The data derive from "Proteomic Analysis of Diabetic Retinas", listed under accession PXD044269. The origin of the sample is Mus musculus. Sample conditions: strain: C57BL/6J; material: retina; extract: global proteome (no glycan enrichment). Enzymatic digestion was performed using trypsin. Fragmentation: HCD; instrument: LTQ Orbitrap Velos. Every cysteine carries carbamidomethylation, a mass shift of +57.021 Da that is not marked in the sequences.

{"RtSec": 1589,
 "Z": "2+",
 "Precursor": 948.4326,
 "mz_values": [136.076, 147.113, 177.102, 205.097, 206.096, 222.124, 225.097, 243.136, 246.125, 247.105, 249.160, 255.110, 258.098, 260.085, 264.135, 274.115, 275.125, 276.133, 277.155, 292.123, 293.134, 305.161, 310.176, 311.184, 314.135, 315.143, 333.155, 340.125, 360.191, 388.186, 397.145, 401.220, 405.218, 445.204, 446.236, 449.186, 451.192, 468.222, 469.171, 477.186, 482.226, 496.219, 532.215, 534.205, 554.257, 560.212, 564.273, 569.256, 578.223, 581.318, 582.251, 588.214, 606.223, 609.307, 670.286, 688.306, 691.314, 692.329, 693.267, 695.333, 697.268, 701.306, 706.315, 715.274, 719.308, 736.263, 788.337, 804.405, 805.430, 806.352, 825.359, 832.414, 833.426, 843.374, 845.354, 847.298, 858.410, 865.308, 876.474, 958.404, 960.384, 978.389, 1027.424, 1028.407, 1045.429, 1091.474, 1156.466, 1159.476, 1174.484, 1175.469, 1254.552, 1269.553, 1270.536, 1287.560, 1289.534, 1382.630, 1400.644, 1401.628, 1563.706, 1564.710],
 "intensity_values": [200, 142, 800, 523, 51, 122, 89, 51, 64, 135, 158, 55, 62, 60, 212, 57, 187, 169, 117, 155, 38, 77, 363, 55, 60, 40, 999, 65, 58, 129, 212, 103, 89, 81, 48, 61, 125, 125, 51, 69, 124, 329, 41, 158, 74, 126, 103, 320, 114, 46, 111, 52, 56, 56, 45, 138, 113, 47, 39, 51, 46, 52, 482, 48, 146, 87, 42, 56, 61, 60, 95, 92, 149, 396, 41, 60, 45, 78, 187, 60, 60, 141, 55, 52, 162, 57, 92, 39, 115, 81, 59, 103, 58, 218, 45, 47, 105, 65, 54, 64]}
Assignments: 333.155 -> b3, 177.102 -> a2, 205.097 -> b2, 706.315 -> y6, 843.374 -> y7, 310.176 -> y2, 496.219 -> b4, 569.256 -> y5, 1287.560 -> y11, 397.145 -> int. HSGD, 136.076 -> imm(Y), 275.125 -> int. HH, 276.133 -> int. FQ, 1045.429 -> y9, 249.160 -> int. YI-CO, 833.426 -> b7-H2O, 147.113 -> y1, 688.306 -> y6-H2O, 468.222 -> a4, 482.226 -> y4, 277.155 -> int. YI, 1174.484 -> y10, 1400.644 -> y12, 1269.553 -> y11-H2O, 825.359 -> y7-H2O, 1156.466 -> y10-H2O, 225.097 -> int. HS, 305.161 -> a3, 477.186 -> int. SDHH, 340.125 -> int. SDH, 1564.710 -> y13 M+1, 958.404 -> y8, 1270.536 -> y11-NH3, 609.307 -> b5, 1027.424 -> y9-H2O, 1563.706 -> y13, 1028.407 -> y9-NH3, 469.171 -> int. ESDH, 243.136 -> int. LE, 1382.630 -> y12-H2O, 315.143 -> b3-H2O
Best match: GFQYILESDHHSGDYK
Confidence: 99%
Modifications: none | Precursor error: +1.1 ppm | Matched intensity: 62% | Cleavages seen: 13 of 15 | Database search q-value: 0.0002 | Source protein: Beta-crystallin A4 (Cryba4, Q9JJV0) | Location: 159-174 | Protein's organism: Mus musculus | Observed mass: 1894.851 Da | Residues whose order the peaks leave open: G1-F2, G13-D14